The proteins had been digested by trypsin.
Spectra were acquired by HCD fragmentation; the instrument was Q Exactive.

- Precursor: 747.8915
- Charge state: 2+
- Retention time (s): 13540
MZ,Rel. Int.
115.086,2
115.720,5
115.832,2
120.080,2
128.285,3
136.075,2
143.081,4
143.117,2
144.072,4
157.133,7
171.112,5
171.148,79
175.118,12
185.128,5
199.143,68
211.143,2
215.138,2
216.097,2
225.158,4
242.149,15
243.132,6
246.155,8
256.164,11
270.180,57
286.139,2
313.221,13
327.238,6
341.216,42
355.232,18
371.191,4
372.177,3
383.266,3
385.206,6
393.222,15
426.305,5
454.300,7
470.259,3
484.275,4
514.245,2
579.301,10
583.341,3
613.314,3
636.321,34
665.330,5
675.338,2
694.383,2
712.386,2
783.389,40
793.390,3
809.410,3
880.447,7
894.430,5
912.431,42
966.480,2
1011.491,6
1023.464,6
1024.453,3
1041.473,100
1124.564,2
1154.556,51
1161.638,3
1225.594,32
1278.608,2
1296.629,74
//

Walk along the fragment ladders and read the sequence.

The precursor at m/z 747.8915, charge 2+, has a neutral mass of 1493.768 Da.

The y ladder begins at 19.018 (water plus a proton) and is read from the C-terminus:
y1 175.118: +156.100 = R
y2 246.155: +71.037 = A
y3 393.222: +147.067 = F
y 694.383: +301.161 = a gap that this step does not resolve
y 809.410: +115.027 = D
y 880.447: +71.037 = A
y 1011.491: +131.044 = M
y 1124.564: +113.073 = L/I
y 1296.629: +172.065 = possibly A + T, or D + G (order not shown)
What is left from the last y ion to MH+: 198.15 = maybe V + V

b series, read from the N-terminus, starting from a proton (1.007):
b2 199.143: +198.136 = maybe V + V
b3 256.164: +57.021 = G
b4 371.191: +115.027 = D
b5 484.275: +113.084 = L/I

That gives [gap 198.136]GDLMAD[gap 301.161]FAR; these steps do not settle the rest. I and L are not distinguished.

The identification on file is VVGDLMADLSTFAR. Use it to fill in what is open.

198.136 = VV (calculated 198.137)
301.161 = LST (calculated 301.164)
Peptide mass: 1493.755 Da (calculated).

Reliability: probable, 90%
Peak labels: {"y1": 175.118, "y2": 246.155, "y3": 393.222, "y6": 694.383, "y7": 809.410, "y8": 880.447, "y9": 1011.491, "y10": 1124.564, "y12": 1296.629, "b2": 199.143, "b3": 256.164, "b4": 371.191, "b5": 484.275, "y12-H2O": 1278.608, "a2": 171.148, "internal-GDL": 286.139, "internal-VGDL": 385.206, "immonium F": 120.080}